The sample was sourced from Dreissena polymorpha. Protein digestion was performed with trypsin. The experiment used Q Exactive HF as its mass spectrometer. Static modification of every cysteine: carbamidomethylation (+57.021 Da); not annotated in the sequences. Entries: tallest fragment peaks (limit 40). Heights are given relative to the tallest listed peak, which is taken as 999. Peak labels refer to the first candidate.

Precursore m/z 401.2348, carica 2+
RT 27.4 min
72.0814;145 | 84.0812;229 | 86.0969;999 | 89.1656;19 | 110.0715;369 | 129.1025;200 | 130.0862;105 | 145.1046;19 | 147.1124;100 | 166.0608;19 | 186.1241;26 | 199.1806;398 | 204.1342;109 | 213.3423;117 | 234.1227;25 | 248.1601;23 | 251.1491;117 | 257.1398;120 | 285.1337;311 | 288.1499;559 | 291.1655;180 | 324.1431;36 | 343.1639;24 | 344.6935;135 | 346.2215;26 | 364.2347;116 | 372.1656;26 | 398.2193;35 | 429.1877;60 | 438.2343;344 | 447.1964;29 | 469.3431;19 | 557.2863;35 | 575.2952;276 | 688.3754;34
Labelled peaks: 84.0812 imm(K-NH3) | 86.0969 imm(L/I) | 110.0715 imm(H) | 129.1025 y_1-H2O | 130.0862 y_1-NH3 | 147.1124 y_1 | 186.1241 y_2-H2O | 199.1806 a_2 | 204.1342 y_2 | 251.1491 int. LH | 257.1398 int. HF-CO | 285.1337 int. HF | 288.1499 y_5 2+ | 291.1655 y_3 | 344.6935 y_6 2+ | 346.2215 b_3-H2O | 364.2347 b_3 | 372.1656 int. HFS | 398.2193 int. LHF | 429.1877 int. HFSG | 438.2343 y_4 | 557.2863 y_5-H2O | 575.2952 y_5 | 688.3754 y_6
Top hit: LLHFSGK (prob. 0.99)
Chemical formula: C38H60N10O9 | Error: +0.7 ppm | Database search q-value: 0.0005 | Protein match: Vitellogenin domain-containing protein (DPMN_192633, A0A9D4BFA6) | Protein's organism: Dreissena polymorpha | Neutral mass: 800.455 Da